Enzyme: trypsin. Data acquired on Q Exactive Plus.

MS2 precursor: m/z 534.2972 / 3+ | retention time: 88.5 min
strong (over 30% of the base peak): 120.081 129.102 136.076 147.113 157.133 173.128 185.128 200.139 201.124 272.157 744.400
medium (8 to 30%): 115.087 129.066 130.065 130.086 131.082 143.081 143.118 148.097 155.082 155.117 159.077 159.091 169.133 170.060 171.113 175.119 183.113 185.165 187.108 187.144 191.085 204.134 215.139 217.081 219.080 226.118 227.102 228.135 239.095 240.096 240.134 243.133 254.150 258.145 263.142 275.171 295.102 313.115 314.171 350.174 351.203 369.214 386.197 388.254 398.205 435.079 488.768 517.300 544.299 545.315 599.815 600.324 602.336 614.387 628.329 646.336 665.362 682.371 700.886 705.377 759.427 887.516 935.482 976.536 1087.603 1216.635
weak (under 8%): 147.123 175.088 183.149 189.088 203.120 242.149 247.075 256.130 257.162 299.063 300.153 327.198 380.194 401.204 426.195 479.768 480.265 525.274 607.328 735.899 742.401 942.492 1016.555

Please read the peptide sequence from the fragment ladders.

The neutral mass calculated from the precursor m/z 534.2972 and charge 3+ is 1599.870 Da.

The y series goes from the C-terminus, and its starting value is water plus a proton (19.018):
y1 147.113: +128.095 = K
y2 275.171: +128.058 = Q
y3 388.254: +113.083 = L/I
y4 517.300: +129.046 = E
y5 646.336: +129.036 = E
y6 759.427: +113.091 = L/I
y7 887.516: +128.089 = K
y8 1016.555: +129.039 = E
y9 1087.603: +71.048 = A
y10 1216.635: +129.032 = E
Remaining mass between the last y ion and MH+: 384.24 = a gap that this step does not resolve

Reading the b ions from the N-terminus, with a proton (1.007) as the start:
b2 201.124: +200.117 = a gap (could be L/I + S, or T + V, in either order)
b3 272.157: +71.033 = A

Across the two ladders, b 272.157 to the complement of y 1216.635: 113.09 = L/I

Together the steps give <200.117>ALEAEKLEELQK, with each open stretch written as its mass. L stands for leucine or isoleucine, which have the same mass.

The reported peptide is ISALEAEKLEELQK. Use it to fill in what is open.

200.117 = IS (calculated 200.116)
Peptide mass: 1599.872 Da (calculated).

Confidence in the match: confident
Peak annotations: 147.113 (y1), 275.171 (y2), 388.254 (y3), 517.300 (y4), 646.336 (y5), 759.427 (y6), 887.516 (y7), 1016.555 (y8), 1087.603 (y9), 544.299 (y9²⁺), 1216.635 (y10), 665.362 (y11²⁺), 700.886 (y12²⁺), 744.400 (y13²⁺), 201.124 (b2), 272.157 (b3), 607.328 (b11²⁺), 129.102 (y1-H2O), 130.086 (y1-NH3), 257.162 (y2-H2O), 258.145 (y2-NH3), 628.329 (y5-H2O), 742.401 (y6-NH3), 599.815 (y10-H2O²⁺), 735.899 (y13-NH3²⁺), 183.113 (b2-H2O), 254.150 (b3-H2O), 173.128 (a2), 314.171 (int(ALE)), 401.204 (int(SALE))